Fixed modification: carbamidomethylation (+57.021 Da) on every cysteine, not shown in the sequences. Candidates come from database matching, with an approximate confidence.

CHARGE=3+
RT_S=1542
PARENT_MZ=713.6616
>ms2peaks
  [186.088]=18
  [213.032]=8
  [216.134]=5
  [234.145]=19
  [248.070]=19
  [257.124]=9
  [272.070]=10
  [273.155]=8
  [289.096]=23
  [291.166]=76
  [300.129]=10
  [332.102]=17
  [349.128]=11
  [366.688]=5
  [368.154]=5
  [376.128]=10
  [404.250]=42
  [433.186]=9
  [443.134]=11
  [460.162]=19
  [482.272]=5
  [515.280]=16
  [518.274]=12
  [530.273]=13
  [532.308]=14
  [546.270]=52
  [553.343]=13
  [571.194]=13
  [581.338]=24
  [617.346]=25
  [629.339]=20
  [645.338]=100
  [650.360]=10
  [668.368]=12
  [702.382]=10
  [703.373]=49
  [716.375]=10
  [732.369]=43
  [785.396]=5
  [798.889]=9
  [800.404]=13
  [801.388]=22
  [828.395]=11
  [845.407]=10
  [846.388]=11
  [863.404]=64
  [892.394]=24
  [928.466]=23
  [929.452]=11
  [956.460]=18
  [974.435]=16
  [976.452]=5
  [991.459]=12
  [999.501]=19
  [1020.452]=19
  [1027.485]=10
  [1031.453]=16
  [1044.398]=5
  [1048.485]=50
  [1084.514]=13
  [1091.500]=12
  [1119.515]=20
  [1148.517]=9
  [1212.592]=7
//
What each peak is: 234.15: y(2) +SK | 291.17: y(3) +G | 404.25: y(4) +I | 532.31: y(5) +Q | 703.37: y(7) +GN | 863.40: y(8) +C | 991.46: y(9) +Q | 1048.49: y(10) +G | 1119.52: y(11) +A | 433.19: b(3) +M(+15.99)RE | 546.27: b(4) +I | 645.34: b(5) +V | 732.37: b(6) +S | 366.69: b(6)²⁺ | 892.39: b(7) +C | 1020.45: b(8) +Q | 1091.50: b(9) +A | 1148.52: b(10) +G | 216.13: y(2)-H2O | 273.16: y(3)-H2O | 515.28: y(5)-NH3 | 974.44: y(9)-NH3 | 1031.45: y(10)-NH3 | 482.27: b(4)-CH4SO | 581.34: b(5)-CH4SO | 668.37: b(6)-CH4SO | 956.46: b(8)-CH4SO | 1084.51: b(10)-CH4SO | 518.27: a(4) | 617.35: a(5) | 186.09: int(GQ) | 248.07: int(SC) | 257.12: int(QAG) | 289.10: int(CQ) | 300.13: int(GNQ) | 332.10: int(CGN) | 376.13: int(SCQ) | 460.16: int(QCGN)
Assignment: M(+15.99)REIVSCQAGQCGNQIGSK, 0.99
Calculated mass: 2137.9667 Da; Share of listed intensity explained: 76%; Backbone bonds with an ion: 14 of 18; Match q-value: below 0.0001; Residues the ladder does not order: M1-E3, G13-N14, S18-K19

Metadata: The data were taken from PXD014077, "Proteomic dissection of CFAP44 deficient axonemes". Taxon: Leishmania mexicana MHOM/GT/2001/U1103. Promastigotes extracted with 1% octylglucoside, then 1M NaCl; flagellar skeletons purified by sucrose gradient centrifugation; FASP tryptic digestion; LC-MS/MS on Q Exactive; label-free quantitation (SINQ). The sample: strain: MHOM/GT/2001/U1103 Cas9 T7; material: flagellar skeletons (axonemes) of promastigotes; genotype: parental (Cas9 T7); extract: detergent- and salt-insoluble flagellar skeleton fraction. The proteins had been digested by trypsin. Tandem mass spectra were obtained on Q Exactive by means of HCD fragmentation.